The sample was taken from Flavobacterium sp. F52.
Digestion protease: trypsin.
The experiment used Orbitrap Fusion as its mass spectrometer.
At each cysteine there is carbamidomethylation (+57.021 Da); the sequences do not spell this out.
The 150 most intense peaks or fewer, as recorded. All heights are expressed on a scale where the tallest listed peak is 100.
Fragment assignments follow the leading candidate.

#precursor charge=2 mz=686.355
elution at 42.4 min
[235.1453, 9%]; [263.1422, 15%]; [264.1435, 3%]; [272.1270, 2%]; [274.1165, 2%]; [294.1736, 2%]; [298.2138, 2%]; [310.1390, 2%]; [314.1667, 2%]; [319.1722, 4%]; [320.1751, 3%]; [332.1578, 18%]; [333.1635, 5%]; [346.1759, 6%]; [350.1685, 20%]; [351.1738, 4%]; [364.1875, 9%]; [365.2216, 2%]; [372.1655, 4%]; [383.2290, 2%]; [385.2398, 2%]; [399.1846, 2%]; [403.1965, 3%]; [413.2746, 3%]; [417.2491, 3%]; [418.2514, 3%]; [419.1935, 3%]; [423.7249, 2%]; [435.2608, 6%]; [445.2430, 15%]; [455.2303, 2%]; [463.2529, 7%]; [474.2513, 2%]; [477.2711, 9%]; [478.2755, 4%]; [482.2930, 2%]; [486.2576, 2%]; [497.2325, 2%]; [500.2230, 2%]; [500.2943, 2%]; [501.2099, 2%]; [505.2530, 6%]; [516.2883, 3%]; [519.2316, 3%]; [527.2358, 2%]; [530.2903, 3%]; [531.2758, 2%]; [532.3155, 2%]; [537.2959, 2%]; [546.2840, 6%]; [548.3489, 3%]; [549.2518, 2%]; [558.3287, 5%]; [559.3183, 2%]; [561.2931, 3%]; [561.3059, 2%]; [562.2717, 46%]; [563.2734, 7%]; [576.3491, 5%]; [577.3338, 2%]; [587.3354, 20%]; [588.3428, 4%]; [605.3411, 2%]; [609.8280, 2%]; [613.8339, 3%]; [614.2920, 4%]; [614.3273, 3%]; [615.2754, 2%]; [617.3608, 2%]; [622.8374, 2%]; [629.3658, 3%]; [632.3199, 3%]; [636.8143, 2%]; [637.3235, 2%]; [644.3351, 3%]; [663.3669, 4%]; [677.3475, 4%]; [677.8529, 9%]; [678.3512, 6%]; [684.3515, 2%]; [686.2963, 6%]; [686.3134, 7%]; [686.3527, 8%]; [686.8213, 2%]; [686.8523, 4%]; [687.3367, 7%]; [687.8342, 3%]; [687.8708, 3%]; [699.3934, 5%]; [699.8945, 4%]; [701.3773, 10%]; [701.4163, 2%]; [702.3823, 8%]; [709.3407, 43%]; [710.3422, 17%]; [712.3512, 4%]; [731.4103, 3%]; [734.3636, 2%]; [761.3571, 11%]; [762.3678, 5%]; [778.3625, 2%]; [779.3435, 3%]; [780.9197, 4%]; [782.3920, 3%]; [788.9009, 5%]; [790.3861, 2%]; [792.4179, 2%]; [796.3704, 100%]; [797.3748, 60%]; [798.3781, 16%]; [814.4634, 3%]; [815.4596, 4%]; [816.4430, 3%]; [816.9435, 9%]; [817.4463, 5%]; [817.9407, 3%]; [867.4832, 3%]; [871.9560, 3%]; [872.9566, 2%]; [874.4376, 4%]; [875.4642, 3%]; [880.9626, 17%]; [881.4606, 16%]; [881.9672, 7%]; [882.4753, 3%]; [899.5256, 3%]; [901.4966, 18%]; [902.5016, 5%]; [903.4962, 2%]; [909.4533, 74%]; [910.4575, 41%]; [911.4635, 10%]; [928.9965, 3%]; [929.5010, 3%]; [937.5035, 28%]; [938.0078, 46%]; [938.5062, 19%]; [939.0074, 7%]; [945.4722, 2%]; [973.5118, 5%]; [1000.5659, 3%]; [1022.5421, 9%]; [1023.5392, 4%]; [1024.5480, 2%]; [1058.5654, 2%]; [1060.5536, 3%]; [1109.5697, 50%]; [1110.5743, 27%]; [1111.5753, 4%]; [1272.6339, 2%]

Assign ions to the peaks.
* 235.15 = a2+
* 263.14 = b2+
* 264.14 = b2+ iso1
* 274.12 = int WS
* 319.17 = y3+
* 332.16 = b3-H2O+
* 333.16 = b3-H2O+ iso1
* 346.18 = int YSI-H2O
* 350.17 = b3+
* 351.17 = b3+ iso1
* 364.19 = int YSI
* 435.26 = a4+
* 445.24 = b4-H2O+
* 455.23 = y8++
* 463.25 = b4+
* 477.27 = int YSIL
* 478.28 = int YSIL iso1
* 505.25 = y4+
* 546.28 = y10-H2O++
* 558.33 = b5-H2O+
* 562.27 = y5+
* 563.27 = y5+ iso1
* 636.81 = y11++
* 663.37 = b6+
* 677.35 = prec-H2O++
* 686.35 = prec++
* 686.85 = prec++ iso1
* 709.34 = y6+
* 710.34 = y6+ iso1
* 778.36 = y7-H2O+
* 779.34 = y7-NH3+
* 792.42 = b7-H2O+
* 796.37 = y7+
* 797.37 = y7+ iso1
* 798.38 = y7+ iso2
* 909.45 = y8+
* 910.46 = y8+ iso1
* 911.46 = y8+ iso2
* 1022.54 = y9+
* 1023.54 = y9+ iso1
* 1024.55 = y9+ iso2
* 1109.57 = y10+
* 1110.57 = y10+ iso1
* 1111.58 = y10+ iso2
* 1272.63 = y11+

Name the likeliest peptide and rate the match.
VYSILSFGWSGR, very strong

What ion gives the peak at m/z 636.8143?
The m/z 636.8143 peak is y11++, meaning the last 11 residues (YSILSFGWSGR), charge 2+.

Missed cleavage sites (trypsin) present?
No, none.

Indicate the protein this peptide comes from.
Polysulfide reductase NrfD (NU08_3810, A0A444VV44, Flavobacterium anhuiense), residues 202 to 213; it is shared, with other genes numbering 1.